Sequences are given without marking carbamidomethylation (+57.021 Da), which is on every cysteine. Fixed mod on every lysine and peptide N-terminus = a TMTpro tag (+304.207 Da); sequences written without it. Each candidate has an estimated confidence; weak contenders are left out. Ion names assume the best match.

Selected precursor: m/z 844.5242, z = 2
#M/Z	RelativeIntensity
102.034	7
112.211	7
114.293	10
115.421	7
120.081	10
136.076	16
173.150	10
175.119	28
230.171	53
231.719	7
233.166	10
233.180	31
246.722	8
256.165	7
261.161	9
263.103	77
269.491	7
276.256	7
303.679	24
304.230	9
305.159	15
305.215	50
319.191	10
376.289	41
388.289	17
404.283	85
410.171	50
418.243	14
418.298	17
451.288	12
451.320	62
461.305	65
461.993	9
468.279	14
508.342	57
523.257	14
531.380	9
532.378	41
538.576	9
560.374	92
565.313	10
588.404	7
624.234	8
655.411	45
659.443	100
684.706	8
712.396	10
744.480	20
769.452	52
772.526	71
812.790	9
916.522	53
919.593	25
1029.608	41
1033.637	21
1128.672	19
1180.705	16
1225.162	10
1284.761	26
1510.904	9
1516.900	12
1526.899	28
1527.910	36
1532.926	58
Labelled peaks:
* 659.443 = b4+
* 560.374 = b3+
* 404.283 = b1+
* 772.526 = b5+
* 461.305 = b2+
* 451.320 = y1+
* 508.342 = y2+
* 916.522 = y5+
* 769.452 = y4+
* 305.215 = intact tag
* 655.411 = y3+
* 532.378 = a3+
* 1029.608 = y6+
* 376.289 = a1+
* 1284.761 = y9+
* 919.593 = b6+
* 1033.637 = b7+
* 1128.672 = y7+
* 1180.705 = b8+
* 120.081 = Imm-F
* 233.166 = internal LF-CO
* 261.161 = internal LF
* 256.165 = internal GVV
Peptide: VGVVLFNFGK (0.99)
Modifications: only the fixed ones | Molecular formula: C69[13C]14H132N14[15N]4O18 | Theoretical neutral mass: 1687.0318 Da | Mass error: +1.2 ppm | Cleavages seen: 9 of 9 | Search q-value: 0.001 | Protein: Deoxyuridine 5'-triphosphate nucleotidohydrolase, mitochondrial (DUT, P33316) | Specificity: one end was not made by the enzyme

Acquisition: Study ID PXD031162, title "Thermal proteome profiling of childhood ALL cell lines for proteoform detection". Sample organism: Homo sapiens. The sample: material: cells; health: childhood B cell precursor acute lymphoblastic leukemia; extract: soluble protein after heat treatment; fraction: 56. Digestion: trypsin. Acquisition: HCD on Q Exactive HF.